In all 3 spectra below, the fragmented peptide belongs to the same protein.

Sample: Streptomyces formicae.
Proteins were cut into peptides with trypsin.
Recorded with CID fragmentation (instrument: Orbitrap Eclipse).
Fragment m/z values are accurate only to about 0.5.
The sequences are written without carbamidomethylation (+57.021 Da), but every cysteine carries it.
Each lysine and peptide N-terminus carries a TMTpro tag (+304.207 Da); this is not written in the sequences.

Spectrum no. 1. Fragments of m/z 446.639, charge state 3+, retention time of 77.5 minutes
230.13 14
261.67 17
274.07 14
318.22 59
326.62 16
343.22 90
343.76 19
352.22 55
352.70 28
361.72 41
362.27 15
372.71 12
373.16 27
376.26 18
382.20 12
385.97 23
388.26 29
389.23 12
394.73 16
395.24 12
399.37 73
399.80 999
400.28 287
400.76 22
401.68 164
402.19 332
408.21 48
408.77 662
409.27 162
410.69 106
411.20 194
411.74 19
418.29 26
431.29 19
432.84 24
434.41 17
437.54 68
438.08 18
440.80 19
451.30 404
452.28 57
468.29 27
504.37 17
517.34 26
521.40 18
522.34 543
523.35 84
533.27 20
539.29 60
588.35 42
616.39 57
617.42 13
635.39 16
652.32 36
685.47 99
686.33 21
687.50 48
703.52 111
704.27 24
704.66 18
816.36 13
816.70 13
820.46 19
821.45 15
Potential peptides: {"LVVSLAK": "99%"}
Marked peaks: 451.30 is y_1, 522.34 is y_2, 318.22 is y_3(2+), 361.72 is y_4(2+), 411.20 is y_5(2+), 418.29 is b_1, 517.34 is b_2, 616.39 is b_3, 703.52 is b_4, 352.22 is b_4(2+), 408.77 is b_5(2+), 685.47 is b_4-H2O, 343.22 is b_4-H2O(2+), 399.80 is b_5-H2O(2+), 588.35 is a_3, 452.28 is y_1 iso1, 523.35 is y_2 iso1, 686.33 is b_4-H2O iso1

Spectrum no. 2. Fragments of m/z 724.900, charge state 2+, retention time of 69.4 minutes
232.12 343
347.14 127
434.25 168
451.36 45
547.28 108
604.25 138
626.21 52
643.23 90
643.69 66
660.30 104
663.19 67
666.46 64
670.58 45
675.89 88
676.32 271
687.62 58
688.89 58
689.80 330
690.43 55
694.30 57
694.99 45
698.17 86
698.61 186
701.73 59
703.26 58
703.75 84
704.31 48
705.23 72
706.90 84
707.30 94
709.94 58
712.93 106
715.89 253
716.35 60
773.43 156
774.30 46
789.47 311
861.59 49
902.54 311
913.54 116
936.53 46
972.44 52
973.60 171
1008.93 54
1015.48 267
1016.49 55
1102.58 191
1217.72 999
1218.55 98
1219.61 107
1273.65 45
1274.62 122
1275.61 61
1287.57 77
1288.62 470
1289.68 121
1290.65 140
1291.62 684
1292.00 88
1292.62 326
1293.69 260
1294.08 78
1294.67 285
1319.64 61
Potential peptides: {"ELEIIAEDGR": "99%"}
Marked peaks: 232.12 is y_2, 347.14 is y_3, 660.30 is y_6, 773.43 is y_7, 1015.48 is y_9, 434.25 is b_1, 676.32 is b_3, 789.47 is b_4, 973.60 is b_6, 1102.58 is b_7, 1217.72 is b_8, 1274.62 is b_9, 643.23 is y_6-NH3, 547.28 is y_5 or b_2, 902.54 is y_8 or b_5, 715.89 is precursor-H2O(2+), 774.30 is y_7 iso1, 1016.49 is y_9 iso1, 1218.55 is b_8 iso1, 1275.61 is b_9 iso1

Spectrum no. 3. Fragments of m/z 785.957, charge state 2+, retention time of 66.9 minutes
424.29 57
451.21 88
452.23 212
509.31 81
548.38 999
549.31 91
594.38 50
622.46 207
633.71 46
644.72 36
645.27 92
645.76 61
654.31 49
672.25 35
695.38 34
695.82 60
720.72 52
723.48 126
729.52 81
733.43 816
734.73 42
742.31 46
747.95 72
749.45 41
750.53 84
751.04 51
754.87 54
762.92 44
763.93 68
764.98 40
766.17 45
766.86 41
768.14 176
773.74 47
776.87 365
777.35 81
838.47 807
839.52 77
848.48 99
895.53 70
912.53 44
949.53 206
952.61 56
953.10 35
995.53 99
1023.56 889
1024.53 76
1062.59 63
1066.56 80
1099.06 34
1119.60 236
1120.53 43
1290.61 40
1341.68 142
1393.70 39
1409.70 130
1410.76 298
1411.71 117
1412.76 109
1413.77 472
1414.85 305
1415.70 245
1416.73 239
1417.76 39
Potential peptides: {"FGLTDGQPK": "99%"}
Marked peaks: 451.21 is y_1, 548.38 is y_2, 733.43 is y_4, 848.48 is y_5, 949.53 is y_6, 1062.59 is y_7, 1119.60 is y_8, 452.23 is b_1, 509.31 is b_2, 622.46 is b_3, 723.48 is b_4, 838.47 is b_5, 895.53 is b_6, 1023.56 is b_7, 424.29 is a_1, 594.38 is a_3, 995.53 is a_7, 776.87 is precursor-H2O(2+), 549.31 is y_2 iso1, 839.52 is b_5 iso1, 1024.53 is b_7 iso1

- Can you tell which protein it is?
  RNA polymerase sigma factor SigA (sigA, A0A291QGY4).

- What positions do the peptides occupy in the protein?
  ELEIIAEDGR (264-273), LVVSLAK (286-292), FGLTDGQPK (463-471).

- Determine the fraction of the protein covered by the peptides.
  Coverage: 26 of 512 residues, 5%.